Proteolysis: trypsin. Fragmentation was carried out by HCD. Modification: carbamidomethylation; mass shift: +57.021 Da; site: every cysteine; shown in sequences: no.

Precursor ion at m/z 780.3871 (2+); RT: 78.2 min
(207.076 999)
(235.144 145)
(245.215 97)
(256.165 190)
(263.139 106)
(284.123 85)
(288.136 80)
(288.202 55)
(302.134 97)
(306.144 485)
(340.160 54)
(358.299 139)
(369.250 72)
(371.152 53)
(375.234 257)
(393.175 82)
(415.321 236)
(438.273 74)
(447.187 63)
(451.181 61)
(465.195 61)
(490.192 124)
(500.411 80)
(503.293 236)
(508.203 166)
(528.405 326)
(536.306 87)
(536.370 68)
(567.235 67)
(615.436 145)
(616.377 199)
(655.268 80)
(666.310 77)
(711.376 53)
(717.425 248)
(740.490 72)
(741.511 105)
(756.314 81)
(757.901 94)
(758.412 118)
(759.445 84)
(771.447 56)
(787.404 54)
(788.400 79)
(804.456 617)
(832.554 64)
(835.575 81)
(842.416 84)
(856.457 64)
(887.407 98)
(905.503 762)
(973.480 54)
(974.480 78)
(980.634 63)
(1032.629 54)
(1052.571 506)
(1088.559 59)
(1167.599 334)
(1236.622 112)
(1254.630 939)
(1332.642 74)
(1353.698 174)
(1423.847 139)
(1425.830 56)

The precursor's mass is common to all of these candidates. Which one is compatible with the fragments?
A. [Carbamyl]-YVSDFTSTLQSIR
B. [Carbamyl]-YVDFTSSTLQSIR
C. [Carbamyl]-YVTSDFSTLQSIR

A. Matched b and y ion counts: 17 for A, 11 for B and 11 for C.

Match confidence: 99%
What each peak is:
  288.202 y2
  375.234 y3
  503.293 y4
  616.377 y5
  717.425 y6
  804.456 y7
  905.503 y8
  1052.571 y9
  1167.599 y10
  1254.630 y11
  1353.698 y12
  207.076 b1
  306.144 b2
  393.175 b3
  508.203 b4
  655.268 b5
  756.314 b6
  1236.622 y11-H2O
  288.136 b2-H2O
  490.192 b4-H2O
  284.123 internal VSD-H2O
  302.134 internal VSD
  451.181 internal SDFT